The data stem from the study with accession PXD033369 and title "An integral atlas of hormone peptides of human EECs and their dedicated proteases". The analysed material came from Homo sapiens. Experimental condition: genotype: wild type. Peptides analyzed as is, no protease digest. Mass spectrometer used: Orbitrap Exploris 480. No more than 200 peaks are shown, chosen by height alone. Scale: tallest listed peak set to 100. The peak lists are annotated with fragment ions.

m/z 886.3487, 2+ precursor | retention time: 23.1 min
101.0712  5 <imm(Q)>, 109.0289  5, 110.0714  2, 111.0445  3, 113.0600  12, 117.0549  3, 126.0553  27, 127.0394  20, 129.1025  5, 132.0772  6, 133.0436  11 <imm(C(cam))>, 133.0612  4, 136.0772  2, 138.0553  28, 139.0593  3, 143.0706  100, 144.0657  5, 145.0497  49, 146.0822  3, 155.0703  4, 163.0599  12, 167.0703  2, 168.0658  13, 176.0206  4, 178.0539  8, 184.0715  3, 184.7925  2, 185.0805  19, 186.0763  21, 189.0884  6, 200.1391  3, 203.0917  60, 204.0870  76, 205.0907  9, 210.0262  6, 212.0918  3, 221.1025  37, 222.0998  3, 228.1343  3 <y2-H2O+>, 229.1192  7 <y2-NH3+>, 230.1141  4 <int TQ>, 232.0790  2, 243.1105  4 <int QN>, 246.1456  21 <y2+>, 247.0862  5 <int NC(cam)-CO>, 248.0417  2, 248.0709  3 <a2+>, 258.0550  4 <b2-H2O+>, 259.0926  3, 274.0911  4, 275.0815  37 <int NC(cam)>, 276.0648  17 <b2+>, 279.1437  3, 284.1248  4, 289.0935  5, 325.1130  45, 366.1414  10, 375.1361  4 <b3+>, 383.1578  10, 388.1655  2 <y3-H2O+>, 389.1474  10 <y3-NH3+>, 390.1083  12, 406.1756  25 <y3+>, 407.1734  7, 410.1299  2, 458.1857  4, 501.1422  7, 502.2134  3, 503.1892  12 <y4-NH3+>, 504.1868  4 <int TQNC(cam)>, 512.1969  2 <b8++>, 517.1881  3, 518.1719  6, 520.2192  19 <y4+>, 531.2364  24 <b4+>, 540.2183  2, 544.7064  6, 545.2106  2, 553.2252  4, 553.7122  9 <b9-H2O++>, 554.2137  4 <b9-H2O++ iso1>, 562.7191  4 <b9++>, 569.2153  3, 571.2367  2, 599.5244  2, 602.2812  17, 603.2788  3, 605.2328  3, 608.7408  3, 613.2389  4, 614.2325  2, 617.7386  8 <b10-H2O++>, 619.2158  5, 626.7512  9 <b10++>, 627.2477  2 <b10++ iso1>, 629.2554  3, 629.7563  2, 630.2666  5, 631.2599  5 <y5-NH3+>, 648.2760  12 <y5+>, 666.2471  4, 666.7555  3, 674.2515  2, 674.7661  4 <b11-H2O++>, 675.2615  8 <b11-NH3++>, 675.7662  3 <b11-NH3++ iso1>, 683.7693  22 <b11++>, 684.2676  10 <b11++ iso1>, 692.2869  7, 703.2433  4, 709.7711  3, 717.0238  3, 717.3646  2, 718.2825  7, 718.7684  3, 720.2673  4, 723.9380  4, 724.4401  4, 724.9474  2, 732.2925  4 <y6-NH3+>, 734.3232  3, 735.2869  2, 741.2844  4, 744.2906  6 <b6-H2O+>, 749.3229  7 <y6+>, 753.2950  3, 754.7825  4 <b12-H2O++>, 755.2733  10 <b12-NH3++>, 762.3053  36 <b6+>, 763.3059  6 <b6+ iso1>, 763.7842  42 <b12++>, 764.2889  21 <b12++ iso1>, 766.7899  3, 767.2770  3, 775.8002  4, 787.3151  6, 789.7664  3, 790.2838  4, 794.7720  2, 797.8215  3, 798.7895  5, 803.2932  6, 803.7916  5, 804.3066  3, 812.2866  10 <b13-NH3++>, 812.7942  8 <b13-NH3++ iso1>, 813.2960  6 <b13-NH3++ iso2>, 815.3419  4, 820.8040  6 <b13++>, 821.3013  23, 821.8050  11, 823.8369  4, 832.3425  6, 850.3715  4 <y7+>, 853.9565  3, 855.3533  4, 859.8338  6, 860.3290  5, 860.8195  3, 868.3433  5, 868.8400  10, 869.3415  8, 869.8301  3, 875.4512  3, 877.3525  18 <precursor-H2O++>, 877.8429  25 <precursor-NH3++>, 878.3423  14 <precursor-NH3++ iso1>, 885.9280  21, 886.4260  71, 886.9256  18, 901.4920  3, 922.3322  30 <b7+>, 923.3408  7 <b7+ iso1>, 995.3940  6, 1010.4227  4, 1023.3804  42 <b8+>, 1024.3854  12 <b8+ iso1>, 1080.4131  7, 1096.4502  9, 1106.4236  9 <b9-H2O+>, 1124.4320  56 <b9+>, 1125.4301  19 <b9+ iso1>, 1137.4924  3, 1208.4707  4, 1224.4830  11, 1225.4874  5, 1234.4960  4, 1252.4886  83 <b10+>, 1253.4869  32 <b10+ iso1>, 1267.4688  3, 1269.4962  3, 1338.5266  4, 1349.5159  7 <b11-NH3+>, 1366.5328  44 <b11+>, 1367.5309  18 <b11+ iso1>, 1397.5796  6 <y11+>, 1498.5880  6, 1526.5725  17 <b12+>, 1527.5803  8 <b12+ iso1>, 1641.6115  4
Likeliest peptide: DC(cam)VRAC(cam)C(cam)TTQNC(cam)NL
Reliability: high
Modified residues: carbamidomethylation on C2, carbamidomethylation on C6, carbamidomethylation on C7 and carbamidomethylation on C12; Chemical formula: C65H110N24O26S4; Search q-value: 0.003; Organism: Homo sapiens; Precursor neutral mass: 1770.683 Da